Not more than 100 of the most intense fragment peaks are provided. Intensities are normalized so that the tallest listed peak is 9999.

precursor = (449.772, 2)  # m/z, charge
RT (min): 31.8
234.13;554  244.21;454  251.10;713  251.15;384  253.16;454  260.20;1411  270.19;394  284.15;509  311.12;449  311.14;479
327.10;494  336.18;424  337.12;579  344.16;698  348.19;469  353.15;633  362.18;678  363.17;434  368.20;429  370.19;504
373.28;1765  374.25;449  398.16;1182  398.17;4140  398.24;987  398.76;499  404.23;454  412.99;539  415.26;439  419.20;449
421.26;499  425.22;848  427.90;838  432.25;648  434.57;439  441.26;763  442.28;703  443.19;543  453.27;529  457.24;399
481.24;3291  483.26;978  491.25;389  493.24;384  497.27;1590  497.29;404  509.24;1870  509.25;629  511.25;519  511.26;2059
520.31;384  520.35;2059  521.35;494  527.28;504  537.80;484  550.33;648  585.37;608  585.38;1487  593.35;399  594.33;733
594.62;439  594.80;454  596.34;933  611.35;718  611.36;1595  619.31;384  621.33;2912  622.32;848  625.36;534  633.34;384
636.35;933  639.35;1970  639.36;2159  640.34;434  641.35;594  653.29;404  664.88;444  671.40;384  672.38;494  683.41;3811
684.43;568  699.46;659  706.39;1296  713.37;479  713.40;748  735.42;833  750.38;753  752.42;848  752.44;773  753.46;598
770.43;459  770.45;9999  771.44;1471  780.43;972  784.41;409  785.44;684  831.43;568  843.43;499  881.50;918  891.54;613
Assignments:
mz,ion
770.45,y6
398.17,SYF internal
683.41,y5
621.33,b5-H2O
511.26,SYFI internal
520.35,y4
639.35,b5
509.24,b4-NH3
373.28,y3
260.20,y2
622.32,b5-NH3
735.42,b6-NH3
752.44,b6
441.26,p-NH3++
362.18,b3-NH3
374.25,FIL internal
368.20,b6-NH3++
Best hit: KSYFILK
Est. probability: 95%
Molecular formula: C45H71N9O10
Theoretical neutral mass: 897.5324 Da
Bonds covered: 6 of 6
Observed mass: 897.529 Da
Order not shown by the fragments: none

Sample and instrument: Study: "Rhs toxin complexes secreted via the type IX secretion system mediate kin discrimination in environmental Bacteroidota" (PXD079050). Species of origin: Chryseobacterium nematophagum. Recorded for this sample: material: culture supernatant (secreted proteins); time: overnight culture; extract: TCA precipitation. Protease used: trypsin. Recorded on timsTOF HT.